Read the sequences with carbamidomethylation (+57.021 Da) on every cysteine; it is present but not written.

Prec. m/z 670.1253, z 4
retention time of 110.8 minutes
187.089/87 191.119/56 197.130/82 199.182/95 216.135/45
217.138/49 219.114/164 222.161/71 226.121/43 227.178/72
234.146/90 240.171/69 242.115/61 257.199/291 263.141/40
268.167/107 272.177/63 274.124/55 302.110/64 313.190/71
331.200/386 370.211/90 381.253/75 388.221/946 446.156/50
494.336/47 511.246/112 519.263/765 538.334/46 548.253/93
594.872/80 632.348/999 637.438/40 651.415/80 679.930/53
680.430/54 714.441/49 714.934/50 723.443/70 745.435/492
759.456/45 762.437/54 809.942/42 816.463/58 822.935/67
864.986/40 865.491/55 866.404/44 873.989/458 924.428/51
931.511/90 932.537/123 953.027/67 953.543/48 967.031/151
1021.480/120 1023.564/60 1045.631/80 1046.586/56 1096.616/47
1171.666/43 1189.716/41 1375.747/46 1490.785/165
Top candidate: KKPVALLMHGLLGSADDWLLMGPSK, probability 99%
Modified residues: none | Formula: C122H201N31O32S2 | Precursor error: +8.4 ppm | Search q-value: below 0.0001 | Protein's organism: Bombyx mori | Observed mass: 2676.472 Da | Residues whose order the peaks leave open: P3-L6, L7-G10, A15-D16, S24-K25
Fragment annotation: 632.348 -> y6; 388.221 -> y4; 519.263 -> y5; 745.435 -> y7; 873.989 -> b17++; 331.200 -> y3; 257.199 -> b2; 967.031 -> b18++; 268.167 -> PVA internal; 199.182 -> LL-CO internal; 234.146 -> y2; 370.211 -> y4-H2O; 931.511 -> y8; 197.130 -> PV internal; 651.415 -> b12++; 594.872 -> b11++; 381.253 -> PVAL internal; 227.178 -> LL internal; 313.190 -> y3-H2O; 723.443 -> b14++; 240.171 -> b2-NH3; 242.115 -> GPS internal; 1023.564 -> b19++; 816.463 -> b16++; 865.491 -> b17-H2O++ iso1; 680.430 -> b13++ iso1; 679.930 -> b13++; 714.934 -> b14-NH3++; 714.441 -> b14-H2O++; 494.336 -> PVALL internal; 538.334 -> b10++; 216.135 -> y2-H2O; 637.438 -> b6; 864.986 -> b17-H2O++

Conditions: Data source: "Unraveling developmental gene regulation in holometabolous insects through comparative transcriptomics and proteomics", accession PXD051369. Origin (species): Bombyx mori. Recorded for this sample: material: whole animal; time: egg, freshly laid (white); stage: egg. The protease used was trypsin. Tandem mass spectra were obtained on Orbitrap Exploris 480 by means of HCD fragmentation.